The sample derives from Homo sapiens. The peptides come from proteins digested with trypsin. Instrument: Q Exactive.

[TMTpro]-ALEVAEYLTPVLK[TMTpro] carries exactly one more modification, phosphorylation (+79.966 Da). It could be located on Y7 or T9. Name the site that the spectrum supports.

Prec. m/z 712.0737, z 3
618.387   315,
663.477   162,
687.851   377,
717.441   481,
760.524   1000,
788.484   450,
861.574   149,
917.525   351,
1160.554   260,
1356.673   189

Site assignment: Y7 ([TMTpro]-ALEVAEY[Phospho]LTPVLK[TMTpro]). y5 at 861.574 and b7 at 1160.554 can be matched with the modification on Y7, but not with it on T9.

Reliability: very strong, 99%
What each peak is:
y3	663.477
b4	717.441
y4	760.524
b5	788.484
y5	861.574
b6	917.525
b7	1160.554
b9-H2O	1356.673